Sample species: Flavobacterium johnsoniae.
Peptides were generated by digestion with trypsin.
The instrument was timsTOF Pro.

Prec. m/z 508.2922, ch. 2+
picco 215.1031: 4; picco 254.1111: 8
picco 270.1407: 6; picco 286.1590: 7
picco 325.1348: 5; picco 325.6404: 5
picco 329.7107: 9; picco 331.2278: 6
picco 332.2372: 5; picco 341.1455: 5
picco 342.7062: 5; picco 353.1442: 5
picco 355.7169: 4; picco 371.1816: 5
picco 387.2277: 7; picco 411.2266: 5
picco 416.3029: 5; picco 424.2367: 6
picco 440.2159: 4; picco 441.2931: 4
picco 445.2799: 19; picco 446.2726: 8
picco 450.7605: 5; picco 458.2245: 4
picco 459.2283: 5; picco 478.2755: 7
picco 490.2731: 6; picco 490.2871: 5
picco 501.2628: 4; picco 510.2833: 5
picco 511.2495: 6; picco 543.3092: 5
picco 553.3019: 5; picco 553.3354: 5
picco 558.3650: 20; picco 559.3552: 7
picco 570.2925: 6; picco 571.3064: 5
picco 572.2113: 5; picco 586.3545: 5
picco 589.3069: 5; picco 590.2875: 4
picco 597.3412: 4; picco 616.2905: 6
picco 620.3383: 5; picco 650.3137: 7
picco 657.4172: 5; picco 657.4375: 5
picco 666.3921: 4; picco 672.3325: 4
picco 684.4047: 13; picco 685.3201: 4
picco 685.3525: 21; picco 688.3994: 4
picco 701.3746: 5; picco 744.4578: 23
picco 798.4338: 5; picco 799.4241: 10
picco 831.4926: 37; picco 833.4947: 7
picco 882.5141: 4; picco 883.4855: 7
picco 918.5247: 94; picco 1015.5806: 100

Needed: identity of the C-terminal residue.
Lysine [K].

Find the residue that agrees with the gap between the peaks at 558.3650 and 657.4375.
The spacing of 99.0725 matches valine (V), whose residue mass is 99.0684.

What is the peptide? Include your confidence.
PSSSVLNLAK [99%]

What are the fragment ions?
254.11: b3-H2O
331.23: y3
341.15: b4-H2O
440.22: b5-H2O
445.28: y4
450.76: y9-H2O^2
458.22: b5
543.31: a6
553.30: b6-H2O
558.37: y5
571.31: b6
657.44: y6
685.35: b7
744.46: y7
798.43: b8
831.49: y8
918.52: y9
1015.58: p